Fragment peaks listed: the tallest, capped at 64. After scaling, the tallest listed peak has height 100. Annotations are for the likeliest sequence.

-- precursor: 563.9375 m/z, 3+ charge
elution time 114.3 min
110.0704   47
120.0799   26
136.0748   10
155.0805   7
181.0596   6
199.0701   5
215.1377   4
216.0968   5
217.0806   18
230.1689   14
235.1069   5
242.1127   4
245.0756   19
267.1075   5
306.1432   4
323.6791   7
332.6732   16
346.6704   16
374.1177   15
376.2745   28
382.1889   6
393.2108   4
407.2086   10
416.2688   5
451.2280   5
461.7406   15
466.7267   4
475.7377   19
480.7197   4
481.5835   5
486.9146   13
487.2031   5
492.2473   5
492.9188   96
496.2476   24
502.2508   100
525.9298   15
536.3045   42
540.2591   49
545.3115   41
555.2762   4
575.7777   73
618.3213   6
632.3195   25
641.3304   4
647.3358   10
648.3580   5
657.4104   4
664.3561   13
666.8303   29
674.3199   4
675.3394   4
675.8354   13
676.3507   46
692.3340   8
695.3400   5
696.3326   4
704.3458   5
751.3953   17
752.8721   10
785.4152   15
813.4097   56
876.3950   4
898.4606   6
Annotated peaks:
376.2745 y1 +K[TMT6plex]
536.3045 y2 +C[Carbamidomethyl]
664.3561 y3 +Q
751.3953 y4 +S
898.4606 y5 +F
245.0756 b2 +DE
374.1177 b3 +E
487.2031 b4 +L
647.3358 y3-NH3
217.0806 a2
120.0799 imm. F
136.0748 imm. Y
230.1689 cleaved tag
Likeliest peptide: DEELYAAFSQC[Carbamidomethyl]K[TMT6plex]
Confidence: 99%
Other possibilities: none
Mods: carbamidomethylation on C11 and a TMT 6/10/11-plex tag on K12
Bonds covered: 8 of 11
Species: Felis catus
Measured neutral mass: 1688.791 Da
Residues the ladder does not order: D1-E2, Y5-A7

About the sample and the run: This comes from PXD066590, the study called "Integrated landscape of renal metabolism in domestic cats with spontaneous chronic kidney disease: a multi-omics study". The sample is from Felis catus. Conditions of this sample: material: kidney cortex. The digest was prepared with trypsin. Instrument: Orbitrap Fusion Lumos.